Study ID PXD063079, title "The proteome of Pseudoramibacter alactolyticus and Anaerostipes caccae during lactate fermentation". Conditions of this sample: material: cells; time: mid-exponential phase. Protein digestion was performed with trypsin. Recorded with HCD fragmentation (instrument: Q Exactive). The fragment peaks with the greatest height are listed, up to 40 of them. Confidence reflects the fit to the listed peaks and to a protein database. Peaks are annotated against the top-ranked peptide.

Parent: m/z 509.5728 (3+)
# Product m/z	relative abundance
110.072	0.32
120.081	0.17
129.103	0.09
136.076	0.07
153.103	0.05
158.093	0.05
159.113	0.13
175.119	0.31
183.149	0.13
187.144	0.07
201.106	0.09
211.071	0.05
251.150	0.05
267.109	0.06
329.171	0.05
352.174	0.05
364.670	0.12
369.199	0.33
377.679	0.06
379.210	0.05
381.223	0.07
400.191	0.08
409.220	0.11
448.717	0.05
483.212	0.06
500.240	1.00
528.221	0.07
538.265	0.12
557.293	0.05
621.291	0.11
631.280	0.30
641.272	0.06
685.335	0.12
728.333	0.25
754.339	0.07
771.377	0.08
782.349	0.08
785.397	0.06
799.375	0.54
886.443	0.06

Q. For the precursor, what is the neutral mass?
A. From (m/z − 1.00728) × 3 we get 1525.697 Da.

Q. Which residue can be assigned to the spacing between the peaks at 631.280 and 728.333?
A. The peaks are 97.053 apart, matching proline (P) with residue mass 97.053.

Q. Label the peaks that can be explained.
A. 500.24 y4, 799.38 b7, 369.20 y3, 110.07 H immonium, 175.12 y1, 631.28 y5, 728.33 y6, 120.08 F immonium, 538.27 b5, 364.67 y6(2+), 685.34 b6, 409.22 b4, 400.19 b7(2+), 782.35 b7-NH3, 771.38 a7, 528.22 internal HEFN, 381.22 a4, 483.21 y4-NH3, 267.11 internal HE, 158.09 y1-NH3, 448.72 b8(2+), 251.15 internal LH, 352.17 y3-NH3

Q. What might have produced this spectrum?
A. ASLHEFNPMMGHR
Estimated probability: 99%

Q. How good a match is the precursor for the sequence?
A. The mass error is +3.1 ppm, as the calculated m/z is 509.5712.

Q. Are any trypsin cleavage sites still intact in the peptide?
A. Count: 0.

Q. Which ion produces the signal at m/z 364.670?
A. m/z 364.670 is assigned as y6(2+), that is, the last 6 residues (PMMGHR), charge 2+.

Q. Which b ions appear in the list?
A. b4, b5, b6, b7 and b8.